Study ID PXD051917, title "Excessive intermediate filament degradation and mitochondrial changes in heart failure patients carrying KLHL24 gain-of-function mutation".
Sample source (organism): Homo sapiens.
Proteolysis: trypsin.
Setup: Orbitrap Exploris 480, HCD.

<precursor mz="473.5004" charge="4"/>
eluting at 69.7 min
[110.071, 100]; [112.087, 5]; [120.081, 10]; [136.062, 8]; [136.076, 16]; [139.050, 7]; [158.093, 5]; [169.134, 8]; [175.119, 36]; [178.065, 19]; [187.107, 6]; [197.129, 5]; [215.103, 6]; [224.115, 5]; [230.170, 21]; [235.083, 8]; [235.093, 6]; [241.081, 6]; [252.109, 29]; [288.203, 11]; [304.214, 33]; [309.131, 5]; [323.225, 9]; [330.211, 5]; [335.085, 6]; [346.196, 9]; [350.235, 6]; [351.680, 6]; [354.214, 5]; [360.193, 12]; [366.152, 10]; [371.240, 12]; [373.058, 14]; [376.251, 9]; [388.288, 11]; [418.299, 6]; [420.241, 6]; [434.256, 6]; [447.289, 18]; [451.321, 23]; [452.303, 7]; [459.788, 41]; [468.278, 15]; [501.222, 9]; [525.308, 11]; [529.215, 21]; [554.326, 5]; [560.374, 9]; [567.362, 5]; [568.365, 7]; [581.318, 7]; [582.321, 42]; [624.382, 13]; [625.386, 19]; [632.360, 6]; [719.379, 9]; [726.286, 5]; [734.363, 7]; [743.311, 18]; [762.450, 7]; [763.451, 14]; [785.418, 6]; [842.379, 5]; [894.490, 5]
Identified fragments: 175.119 y1, 304.214 y2^2, 459.788 y5^2, 525.308 y6^2, 632.360 y8^2, 252.109 b2, 309.131 b3, 366.152 b4, 529.215 b5, 743.311 b7, 842.379 b8, 158.093 y1-NH3, 235.083 b2-NH3, 726.286 b7-NH3, 224.115 a2, 501.222 a5, 169.134 internal PV-CO, 187.107 internal VD-CO, 197.129 internal PV, 215.103 internal VD, 110.071 H immonium, 112.087 R-NH3 immonium, 136.076 Y immonium
Best candidate: NHGGYVDVMPVDK(+304.21)R (99%)
Bond coverage: 10 of 13
Protein match: Cysteine-rich secretory protein LCCL domain-containing 1 (CRISPLD1, Q9H336)
Observed mass: 1889.972 Da
Order taken from the database: N1-H2, P10-D12